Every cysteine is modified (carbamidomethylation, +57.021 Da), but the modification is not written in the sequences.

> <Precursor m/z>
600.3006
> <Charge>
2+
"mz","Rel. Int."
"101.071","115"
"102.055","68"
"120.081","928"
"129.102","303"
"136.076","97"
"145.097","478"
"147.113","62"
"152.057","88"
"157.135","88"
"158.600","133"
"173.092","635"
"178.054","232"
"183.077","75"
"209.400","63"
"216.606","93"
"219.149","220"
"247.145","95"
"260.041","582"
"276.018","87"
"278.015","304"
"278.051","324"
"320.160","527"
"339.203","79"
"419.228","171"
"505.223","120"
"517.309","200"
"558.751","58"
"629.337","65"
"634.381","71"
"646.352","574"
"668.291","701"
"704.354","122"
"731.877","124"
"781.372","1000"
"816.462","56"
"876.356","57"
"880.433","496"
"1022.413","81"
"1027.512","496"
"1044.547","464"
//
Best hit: TAFVLYDDQK
Conf.: 99%
Mods: none; Theoretical neutral mass: 1198.5870 Da; Precursor error: -0.3 ppm; Explained intensity: 61%; Bond coverage: 6 of 9; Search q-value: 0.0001; Protein: Intermembrane transport protein PqiB (pqiB, P43671); Residues: 266-275; Observed mass: 1198.587 Da; Order not fixed by the main ion series: T1-A2, D7-Q9
Ions assigned:
ion	m/z
y1	147.113
y4	505.223
y5	668.291
y6	781.372
y7	880.433
y8	1027.512
b2	173.092
b3	320.160
b4	419.228
y1-H2O	129.102
a2	145.097
internal-FV-CO	219.149
internal-FV	247.145
imm. Q	101.071
imm. F	120.081
imm. Y	136.076

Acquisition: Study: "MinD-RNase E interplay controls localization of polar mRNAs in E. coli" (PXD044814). Species sampled: Escherichia coli. The sample: strain: chi1488 (minicell-producing); material: minicells (cell poles); extract: anti-GFP pull-down of MS2-GFP-bound RNA, on-bead tryptic digest. The digesting enzyme was trypsin. Mass spectrometer used: Q Exactive Plus. Fragment peaks have been charge-reduced to 1+ wherever their charge could be determined.